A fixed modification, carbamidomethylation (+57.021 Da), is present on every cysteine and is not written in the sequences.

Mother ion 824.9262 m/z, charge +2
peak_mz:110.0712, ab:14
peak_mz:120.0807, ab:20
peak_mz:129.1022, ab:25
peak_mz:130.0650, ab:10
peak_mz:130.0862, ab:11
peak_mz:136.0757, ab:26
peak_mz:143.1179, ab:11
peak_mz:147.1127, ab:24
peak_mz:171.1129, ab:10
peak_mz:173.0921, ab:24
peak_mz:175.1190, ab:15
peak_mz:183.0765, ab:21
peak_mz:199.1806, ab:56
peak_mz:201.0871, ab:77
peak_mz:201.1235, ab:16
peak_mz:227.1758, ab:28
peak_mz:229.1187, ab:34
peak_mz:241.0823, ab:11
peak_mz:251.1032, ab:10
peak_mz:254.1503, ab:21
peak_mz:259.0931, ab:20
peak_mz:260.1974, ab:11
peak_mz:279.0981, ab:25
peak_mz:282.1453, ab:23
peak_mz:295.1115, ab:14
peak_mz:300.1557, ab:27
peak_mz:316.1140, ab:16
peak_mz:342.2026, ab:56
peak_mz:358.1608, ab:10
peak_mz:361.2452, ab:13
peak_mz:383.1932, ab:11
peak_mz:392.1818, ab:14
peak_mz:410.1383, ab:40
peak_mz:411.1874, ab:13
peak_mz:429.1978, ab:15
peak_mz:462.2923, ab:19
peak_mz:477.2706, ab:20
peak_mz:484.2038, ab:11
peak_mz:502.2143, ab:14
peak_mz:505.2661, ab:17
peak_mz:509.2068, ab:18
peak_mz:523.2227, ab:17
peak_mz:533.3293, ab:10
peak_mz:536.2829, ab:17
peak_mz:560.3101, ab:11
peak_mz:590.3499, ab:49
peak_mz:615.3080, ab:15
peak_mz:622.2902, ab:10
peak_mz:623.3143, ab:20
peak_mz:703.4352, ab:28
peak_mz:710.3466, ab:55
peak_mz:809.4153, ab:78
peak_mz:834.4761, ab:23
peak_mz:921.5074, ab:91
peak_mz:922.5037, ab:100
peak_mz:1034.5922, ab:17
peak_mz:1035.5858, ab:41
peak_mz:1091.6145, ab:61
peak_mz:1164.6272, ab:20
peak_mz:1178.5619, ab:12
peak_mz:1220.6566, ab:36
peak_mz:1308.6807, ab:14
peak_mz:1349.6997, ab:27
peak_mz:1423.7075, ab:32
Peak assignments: 147.1127 y1, 260.1974 y2, 361.2452 y3, 462.2923 y4, 533.3293 y5, 590.3499 y6, 703.4352 y7, 834.4761 y8, 921.5074 y9, 1034.5922 y10, 1091.6145 y11, 1220.6566 y12, 1349.6997 y13, 201.0871 b2, 300.1557 b3, 429.1978 b4, 129.1022 y1-H2O, 130.0862 y1-NH3, 183.0765 b2-H2O, 282.1453 b3-H2O, 411.1874 b4-H2O, 173.0921 a2, 143.1179 AV-CO internal, 171.1129 AV internal, 201.1235 IS internal, 229.1187 VE internal, 241.0823 EE-H2O internal, 259.0931 EE internal, 316.1140 EEG internal, 358.1608 VEE internal, 922.5037 y9 13C
Suggested sequence: EAVEEGISMLGATTIK (very strong)
Chemical formula: C70H121N17O26S; Theoretical neutral mass: 1647.8389 Da; Explained intensity: 53%; Bonds covered: 14 of 15; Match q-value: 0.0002; Order not fixed by the main ion series: E1-A2

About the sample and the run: Cleavage enzyme: trypsin. Acquired on Orbitrap Exploris 480 with HCD.